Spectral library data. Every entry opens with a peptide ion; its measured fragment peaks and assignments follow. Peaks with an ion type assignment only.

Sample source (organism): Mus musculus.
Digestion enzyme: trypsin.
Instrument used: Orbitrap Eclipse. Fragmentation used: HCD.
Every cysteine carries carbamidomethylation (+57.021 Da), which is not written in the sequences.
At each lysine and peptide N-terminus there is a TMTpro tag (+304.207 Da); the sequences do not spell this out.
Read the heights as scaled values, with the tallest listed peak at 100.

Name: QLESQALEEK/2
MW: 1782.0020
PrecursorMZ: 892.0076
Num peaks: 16
305.214 47 whole tag
405.277 37 a1
433.272 100 b1
451.320 68 y1
518.364 19 a2
546.356 31 b2
580.362 33 y2
675.399 49 b3
691.397 13 y3-18
709.405 37 y3
762.431 31 b4
822.487 18 y4
872.478 19 b5-18
961.528 57 b6
1074.610 22 b7
1203.655 19 b8
ID confidence: 0.99

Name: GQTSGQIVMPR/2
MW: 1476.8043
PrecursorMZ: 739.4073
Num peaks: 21
158.092 17 y1-17
175.119 75 y1
255.145 69 y2-17
272.172 66 y2
305.214 94 whole tag
362.236 18 b1
403.211 33 y3
490.294 27 b2
502.280 23 y4
591.342 23 b3
678.373 19 b4
717.387 35 b5-18
730.400 18 precursor-18(2+)
730.893 20 precursor-17(2+)
800.446 23 y7
863.454 100 b6
887.476 22 y8
976.538 49 b7
988.525 26 y9
1075.604 26 b8
1116.579 16 y10
ID confidence: 0.99